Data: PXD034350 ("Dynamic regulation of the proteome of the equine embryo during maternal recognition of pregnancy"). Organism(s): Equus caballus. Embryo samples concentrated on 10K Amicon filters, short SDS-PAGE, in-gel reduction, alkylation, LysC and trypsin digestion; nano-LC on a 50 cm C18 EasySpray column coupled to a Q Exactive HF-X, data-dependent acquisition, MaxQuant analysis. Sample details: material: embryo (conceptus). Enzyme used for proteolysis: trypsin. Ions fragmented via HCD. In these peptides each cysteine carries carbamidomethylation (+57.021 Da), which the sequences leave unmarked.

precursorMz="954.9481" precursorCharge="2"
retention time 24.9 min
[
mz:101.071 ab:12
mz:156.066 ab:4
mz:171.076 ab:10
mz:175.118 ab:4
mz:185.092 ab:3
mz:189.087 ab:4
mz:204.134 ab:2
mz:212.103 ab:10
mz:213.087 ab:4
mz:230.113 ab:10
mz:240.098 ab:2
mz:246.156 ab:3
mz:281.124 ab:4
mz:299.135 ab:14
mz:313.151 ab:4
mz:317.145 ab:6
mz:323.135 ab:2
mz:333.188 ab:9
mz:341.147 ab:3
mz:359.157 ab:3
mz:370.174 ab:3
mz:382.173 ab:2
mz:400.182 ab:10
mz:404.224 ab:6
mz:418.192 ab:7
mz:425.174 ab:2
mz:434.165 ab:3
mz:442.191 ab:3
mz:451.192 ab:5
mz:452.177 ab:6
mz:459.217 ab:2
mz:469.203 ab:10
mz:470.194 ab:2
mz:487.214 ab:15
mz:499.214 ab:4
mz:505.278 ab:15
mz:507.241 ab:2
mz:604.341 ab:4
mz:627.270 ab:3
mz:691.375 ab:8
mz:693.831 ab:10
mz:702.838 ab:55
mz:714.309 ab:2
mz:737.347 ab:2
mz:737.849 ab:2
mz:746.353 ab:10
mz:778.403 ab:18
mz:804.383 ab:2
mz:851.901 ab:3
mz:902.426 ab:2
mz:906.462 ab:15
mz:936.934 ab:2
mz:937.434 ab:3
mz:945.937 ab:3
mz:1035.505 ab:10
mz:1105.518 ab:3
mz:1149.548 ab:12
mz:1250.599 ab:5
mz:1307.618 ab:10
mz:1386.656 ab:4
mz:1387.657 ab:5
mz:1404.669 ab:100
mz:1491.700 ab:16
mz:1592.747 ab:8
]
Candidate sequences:
1. STQTSPGTNEQSSVTASAR (99%)
Mods: none
Theoretical neutral mass: 1907.8821 Da
Error: -0.2 ppm
Matched intensity: 83%
Cleavages seen: 16 of 18
Fragment annotation: [(101.07, "Q immonium"), (171.08, "b2-H2O"), (175.12, "y1"), (185.09, "internal SP"), (189.09, "b2"), (212.10, "internal TQ-H2O"), (230.11, "internal TQ"), (246.16, "y2"), (299.14, "b3-H2O"), (317.15, "b3"), (333.19, "y3"), (370.17, "internal PGTN"), (400.18, "b4-H2O"), (404.22, "y4"), (418.19, "b4"), (487.21, "b5-H2O"), (499.21, "internal PGTNE"), (604.34, "y6"), (627.27, "internal PGTNEQ"), (691.38, "y7"), (693.83, "y14-H2O^2"), (702.84, "y14^2"), (737.35, "y15-H2O^2"), (737.85, "y15-H2O^2 13C"), (746.35, "y15^2"), (778.40, "y8"), (851.90, "y17-H2O^2"), (902.43, "y18-H2O^2"), (906.46, "y9"), (945.94, "prec-H2O^2"), (1035.51, "y10"), (1149.55, "y11"), (1250.60, "y12"), (1307.62, "y13"), (1386.66, "y14-H2O"), (1387.66, "y14-H2O 13C"), (1404.67, "y14"), (1491.70, "y15"), (1592.75, "y16")]